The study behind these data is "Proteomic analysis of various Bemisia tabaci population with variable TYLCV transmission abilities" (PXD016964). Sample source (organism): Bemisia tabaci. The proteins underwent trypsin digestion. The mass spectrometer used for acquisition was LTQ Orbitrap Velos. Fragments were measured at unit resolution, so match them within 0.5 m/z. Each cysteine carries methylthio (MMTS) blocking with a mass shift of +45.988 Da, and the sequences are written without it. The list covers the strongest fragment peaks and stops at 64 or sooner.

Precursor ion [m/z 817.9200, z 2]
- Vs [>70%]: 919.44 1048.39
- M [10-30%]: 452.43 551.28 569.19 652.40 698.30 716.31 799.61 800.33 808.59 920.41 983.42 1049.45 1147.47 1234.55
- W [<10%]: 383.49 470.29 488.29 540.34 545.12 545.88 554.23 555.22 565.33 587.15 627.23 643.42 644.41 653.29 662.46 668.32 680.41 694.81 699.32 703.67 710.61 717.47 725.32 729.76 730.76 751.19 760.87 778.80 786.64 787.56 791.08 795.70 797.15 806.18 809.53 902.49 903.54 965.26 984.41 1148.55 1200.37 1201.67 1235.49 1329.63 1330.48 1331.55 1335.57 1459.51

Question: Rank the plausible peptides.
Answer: EVATSVEPAVSFTAAR
How sure: 99%
Other possibilities: -

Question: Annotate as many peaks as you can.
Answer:
470.29,b(5)-H2O
488.29,b(5)
565.33,y(5)
569.19,b(6)-H2O
587.15,b(6)
652.40,y(6)
653.29,y(6) M+1
668.32,y(13)(2+)
698.30,b(7)-H2O
699.32,b(7)-H2O M+1
716.31,b(7)
717.47,b(7) M+1
751.19,y(7)
808.59,parent-H2O(2+)
902.49,y(9)-NH3
919.44,y(9)
920.41,y(9) M+1
983.42,b(10)
984.41,b(10) M+1
1048.39,y(10)
1049.45,y(10) M+1
1147.47,y(11)
1148.55,y(11) M+1
1234.55,y(12)
1235.49,y(12) M+1
1335.57,y(13)

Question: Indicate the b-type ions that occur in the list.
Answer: b5, b6, b7 and b10.

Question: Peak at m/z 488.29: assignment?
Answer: Peak at m/z 488.29, assigned b(5): the first 5 residues (EVATS), charge 1+.

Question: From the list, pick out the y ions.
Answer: y5, y6, y7, y9, y10, y11, y12 and y13.